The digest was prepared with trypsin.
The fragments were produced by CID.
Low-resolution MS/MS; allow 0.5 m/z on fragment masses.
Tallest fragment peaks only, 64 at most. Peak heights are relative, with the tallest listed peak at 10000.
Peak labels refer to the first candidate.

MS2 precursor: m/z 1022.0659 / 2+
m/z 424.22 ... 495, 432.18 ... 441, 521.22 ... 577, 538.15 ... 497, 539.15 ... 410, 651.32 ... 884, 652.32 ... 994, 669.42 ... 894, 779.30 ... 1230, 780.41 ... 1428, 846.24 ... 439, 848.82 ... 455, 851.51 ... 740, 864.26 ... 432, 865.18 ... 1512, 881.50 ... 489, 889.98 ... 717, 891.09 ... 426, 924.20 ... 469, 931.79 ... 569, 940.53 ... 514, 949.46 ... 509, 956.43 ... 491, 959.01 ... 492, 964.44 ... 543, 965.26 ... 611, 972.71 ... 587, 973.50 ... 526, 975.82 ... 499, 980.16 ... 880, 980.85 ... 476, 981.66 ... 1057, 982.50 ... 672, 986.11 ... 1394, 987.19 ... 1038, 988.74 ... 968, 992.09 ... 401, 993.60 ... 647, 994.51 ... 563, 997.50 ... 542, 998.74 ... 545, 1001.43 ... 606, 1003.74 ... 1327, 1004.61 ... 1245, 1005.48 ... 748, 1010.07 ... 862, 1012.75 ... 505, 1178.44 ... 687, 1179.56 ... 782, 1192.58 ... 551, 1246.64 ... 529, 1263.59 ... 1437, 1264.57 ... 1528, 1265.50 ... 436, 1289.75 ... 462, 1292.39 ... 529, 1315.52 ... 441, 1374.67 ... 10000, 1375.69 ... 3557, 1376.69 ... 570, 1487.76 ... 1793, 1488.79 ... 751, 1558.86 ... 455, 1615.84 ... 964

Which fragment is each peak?
432.18 y4 | 538.15 b6-H2O | 651.32 b7-H2O | 652.32 b7-NH3 | 669.42 b7 | 780.41 y7 | 851.51 y8 | 865.18 y17++ or b9 | 964.44 y9 | 1178.44 y11 | 1192.58 b12 | 1246.64 b13-NH3 | 1263.59 b13 | 1374.67 y13 | 1375.69 y13 isotope | 1487.76 y14 | 1488.79 y14 isotope | 1558.86 y15 | 1615.84 y16

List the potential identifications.
NSILGALPVDVIANAYGISR [99%]

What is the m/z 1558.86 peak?
The signal at m/z 1558.86 corresponds to y15, namely the last 15 residues (ALPVDVIANAYGISR), charge 1+.

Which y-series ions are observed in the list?
y4, y7, y8, y9, y11, y13, y14, y15 and y16.

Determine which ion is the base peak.
That peak, m/z 1374.67, is y13: the last 13 residues (PVDVIANAYGISR), charge 1+.